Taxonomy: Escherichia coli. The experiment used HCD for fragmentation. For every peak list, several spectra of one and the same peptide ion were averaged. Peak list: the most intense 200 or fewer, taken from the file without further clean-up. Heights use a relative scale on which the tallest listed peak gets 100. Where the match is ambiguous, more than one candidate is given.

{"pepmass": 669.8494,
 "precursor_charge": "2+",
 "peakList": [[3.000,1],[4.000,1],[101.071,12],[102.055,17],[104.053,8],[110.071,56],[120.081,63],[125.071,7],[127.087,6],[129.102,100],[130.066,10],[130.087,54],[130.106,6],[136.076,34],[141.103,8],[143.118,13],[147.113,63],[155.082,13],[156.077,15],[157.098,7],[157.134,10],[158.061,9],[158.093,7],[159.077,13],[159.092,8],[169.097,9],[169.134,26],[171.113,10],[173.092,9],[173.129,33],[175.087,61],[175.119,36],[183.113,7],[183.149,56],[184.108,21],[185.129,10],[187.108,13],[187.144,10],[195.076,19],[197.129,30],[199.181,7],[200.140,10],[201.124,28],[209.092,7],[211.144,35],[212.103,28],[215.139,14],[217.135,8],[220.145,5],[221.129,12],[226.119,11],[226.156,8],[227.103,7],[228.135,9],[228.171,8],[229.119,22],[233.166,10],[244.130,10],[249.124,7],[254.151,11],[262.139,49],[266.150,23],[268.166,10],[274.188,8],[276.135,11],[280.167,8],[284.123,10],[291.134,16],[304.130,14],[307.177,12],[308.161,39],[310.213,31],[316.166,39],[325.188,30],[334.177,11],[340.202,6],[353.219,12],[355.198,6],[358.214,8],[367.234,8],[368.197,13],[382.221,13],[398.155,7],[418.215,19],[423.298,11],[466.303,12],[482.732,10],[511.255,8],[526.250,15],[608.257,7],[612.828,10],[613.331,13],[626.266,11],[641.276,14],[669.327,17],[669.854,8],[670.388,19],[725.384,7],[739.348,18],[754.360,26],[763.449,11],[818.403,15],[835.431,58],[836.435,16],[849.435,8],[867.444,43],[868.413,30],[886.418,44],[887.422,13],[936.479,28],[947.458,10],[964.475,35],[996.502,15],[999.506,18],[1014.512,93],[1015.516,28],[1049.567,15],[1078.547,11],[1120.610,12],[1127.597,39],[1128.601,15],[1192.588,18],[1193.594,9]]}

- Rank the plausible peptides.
  NPLFLLDEIDK with a sodium ion in place of a proton (+21.982 Da); the site is not settled
Certainty: very strong
Other possibilities: -

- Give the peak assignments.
  147.113: y1, 262.139: y2, 641.276: y5, 754.360: y6, 867.444: y7, 1014.512: y8, 1127.597: y9, 612.828: y10(2+), 212.103: b2, 325.188: b3, 835.431: b7, 964.475: b8, 1192.588: b10, 129.102: y1-H2O, 130.087: y1-NH3, 244.130: y2-H2O, 849.435: y7-H2O, 996.502: y8-H2O, 195.076: b2-NH3, 307.177: b3-H2O, 308.161: b3-NH3, 818.403: b7-NH3, 947.458: b8-NH3, 184.108: a2, 936.479: a8, 669.854: p(2+), 358.214: internal PLF, 511.255: internal FLLD(+21.98), 102.055: Imm-E, 120.081: Imm-F, 130.106: y1-H2O 13C, 613.331: y10(2+) 13C, 836.435: b7 13C, 1015.516: y8 13C, 1128.601: y9 13C, 1193.594: b10 13C

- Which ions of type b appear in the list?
  b2, b3, b7, b8 and b10.

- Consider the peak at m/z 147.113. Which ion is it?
  The peak at m/z 147.113 is assigned to y1, which represents the last residue (K), charge 1+.

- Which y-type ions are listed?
  y1, y2, y5, y6, y7, y8, y9 and y10.